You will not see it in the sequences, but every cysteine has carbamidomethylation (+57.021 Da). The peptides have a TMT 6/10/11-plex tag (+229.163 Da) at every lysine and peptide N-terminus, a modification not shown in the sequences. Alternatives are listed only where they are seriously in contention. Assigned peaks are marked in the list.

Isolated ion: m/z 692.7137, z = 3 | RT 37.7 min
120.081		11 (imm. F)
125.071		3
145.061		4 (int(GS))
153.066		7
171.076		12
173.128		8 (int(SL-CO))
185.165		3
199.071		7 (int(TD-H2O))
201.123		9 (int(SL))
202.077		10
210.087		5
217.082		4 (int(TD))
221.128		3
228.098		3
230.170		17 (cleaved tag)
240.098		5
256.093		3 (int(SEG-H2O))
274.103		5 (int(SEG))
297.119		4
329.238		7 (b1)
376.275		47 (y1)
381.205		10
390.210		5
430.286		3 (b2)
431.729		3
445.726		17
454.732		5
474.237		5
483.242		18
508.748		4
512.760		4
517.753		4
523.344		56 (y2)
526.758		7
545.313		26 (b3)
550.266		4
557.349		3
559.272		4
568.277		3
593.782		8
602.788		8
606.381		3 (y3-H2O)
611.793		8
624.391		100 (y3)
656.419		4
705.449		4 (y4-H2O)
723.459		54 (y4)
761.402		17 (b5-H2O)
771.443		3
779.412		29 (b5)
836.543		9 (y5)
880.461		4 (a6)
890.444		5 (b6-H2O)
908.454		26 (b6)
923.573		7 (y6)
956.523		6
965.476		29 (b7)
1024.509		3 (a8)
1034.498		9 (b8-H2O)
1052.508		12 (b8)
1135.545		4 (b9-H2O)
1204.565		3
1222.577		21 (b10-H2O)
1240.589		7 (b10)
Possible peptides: {"VTDFSEGSTSLVTFK": "99%"}
Modifications: only the fixed ones
Molecular formula: C88[13C]8H152N18[15N]2O30
Intensity explained: 74%
Bonds covered: 13 of 14
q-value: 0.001
Observed mass: 2075.119 Da
Order not shown by the fragments: F4-S5

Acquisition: Species: Chryseobacterium sp. P567. Protease for the digest: trypsin. Instrument: Orbitrap Exploris 480 (fragmentation by HCD).